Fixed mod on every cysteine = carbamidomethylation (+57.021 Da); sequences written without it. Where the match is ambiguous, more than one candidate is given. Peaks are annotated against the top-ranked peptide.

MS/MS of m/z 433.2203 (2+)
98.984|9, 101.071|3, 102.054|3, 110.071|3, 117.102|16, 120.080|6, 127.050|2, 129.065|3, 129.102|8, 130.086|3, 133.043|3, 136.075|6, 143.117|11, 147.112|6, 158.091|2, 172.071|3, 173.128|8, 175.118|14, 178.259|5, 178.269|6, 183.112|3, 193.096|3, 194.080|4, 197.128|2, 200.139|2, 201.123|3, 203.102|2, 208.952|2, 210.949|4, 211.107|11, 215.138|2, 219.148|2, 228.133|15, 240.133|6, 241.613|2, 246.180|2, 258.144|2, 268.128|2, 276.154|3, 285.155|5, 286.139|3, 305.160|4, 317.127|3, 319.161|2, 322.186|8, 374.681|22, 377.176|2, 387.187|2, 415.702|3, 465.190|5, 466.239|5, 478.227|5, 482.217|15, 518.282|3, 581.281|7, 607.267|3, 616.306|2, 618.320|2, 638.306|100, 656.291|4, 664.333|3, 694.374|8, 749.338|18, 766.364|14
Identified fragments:
* 638.306 = y5
* 749.338 = y6-NH3
* 482.217 = y3
* 228.133 = b2
* 175.118 = y1
* 766.364 = y6
* 211.107 = b2-NH3
* 322.186 = y2
* 581.281 = y4
* 120.080 = imm. F
* 285.155 = b3
* 465.190 = y3-NH3
* 305.160 = y2-NH3
* 317.127 = int(GVC)
* 133.043 = imm. C(cam)
* 101.071 = imm. Q
* 200.139 = a2
* 268.128 = b3-NH3
* 158.091 = y1-NH3
Best hit: VQGVCFR
Confidence in the match: 0.99
Modified residues: only the fixed ones; Formula: C37H60N12O10S; Calculated mass: 864.4276 Da; Intensity explained: 54%; Bond coverage: 6 of 6; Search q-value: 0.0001; Protein: Acylphosphatase (ACYP2, A0A8I5NP09); Order not fixed by the main ion series: none

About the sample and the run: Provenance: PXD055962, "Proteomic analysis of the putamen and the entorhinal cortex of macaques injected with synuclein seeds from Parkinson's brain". Baboons were injected in the striatum with small or large alpha-synuclein proteopathic seeds purified from Parkinson's disease brains to study prion-like spreading in primates. Proteomics of the putamen (local) and entorhinal cortex (distant) was performed to assess temporal and spatial responses to seed injection. Proteins were subjected to digestion with trypsin. Fragmentation: HCD; instrument: Orbitrap Fusion Lumos.